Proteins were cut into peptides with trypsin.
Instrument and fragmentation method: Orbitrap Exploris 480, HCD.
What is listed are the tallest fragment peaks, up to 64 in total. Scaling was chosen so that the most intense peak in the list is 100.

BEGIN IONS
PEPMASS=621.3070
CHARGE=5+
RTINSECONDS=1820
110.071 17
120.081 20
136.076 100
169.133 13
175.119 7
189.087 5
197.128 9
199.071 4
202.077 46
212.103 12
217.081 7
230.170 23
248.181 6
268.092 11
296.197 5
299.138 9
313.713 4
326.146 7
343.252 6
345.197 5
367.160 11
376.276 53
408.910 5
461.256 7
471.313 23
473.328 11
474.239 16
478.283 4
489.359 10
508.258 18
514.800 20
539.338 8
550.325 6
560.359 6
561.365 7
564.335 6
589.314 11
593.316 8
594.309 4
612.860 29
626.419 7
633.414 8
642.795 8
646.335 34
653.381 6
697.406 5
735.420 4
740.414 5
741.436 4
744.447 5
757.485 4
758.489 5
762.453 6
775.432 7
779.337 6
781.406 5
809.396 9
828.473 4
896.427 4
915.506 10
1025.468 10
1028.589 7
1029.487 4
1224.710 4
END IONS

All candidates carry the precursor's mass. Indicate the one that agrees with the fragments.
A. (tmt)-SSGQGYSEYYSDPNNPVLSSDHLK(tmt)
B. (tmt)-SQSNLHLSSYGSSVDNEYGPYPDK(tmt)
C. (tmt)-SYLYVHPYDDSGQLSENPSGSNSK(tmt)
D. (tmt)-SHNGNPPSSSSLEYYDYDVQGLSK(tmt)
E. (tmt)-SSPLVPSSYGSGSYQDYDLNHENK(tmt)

(tmt)-SSGQGYSEYYSDPNNPVLSSDHLK(tmt), candidate A. Ion matches (b and y): 20 for A, 3 for B, 1 for C, 2 for D and 1 for E.

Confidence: 0.99
Annotation: 110.071 = Imm-H; 136.076 = Imm-Y; 169.133 = int. PV-CO; 189.087 = int. SE-CO; 197.128 = int. PV; 199.071 = int. SE-H2O; 212.103 = int. PN; 217.081 = int. SE; 230.170 = intact tag; 313.713 = y3++; 326.146 = int. PNN; 376.276 = y1; 408.910 = y9+++; 461.256 = b3; 489.359 = y2; 514.800 = y7++; 564.335 = y8++; 589.314 = b4; 612.860 = y9++; 626.419 = y3; 646.335 = b5; 741.436 = y4; 775.432 = y12++; 781.406 = a6; 809.396 = b6; 828.473 = y5; 896.427 = b7; 915.506 = y6; 1025.468 = b8; 1028.589 = y7; 1224.710 = y9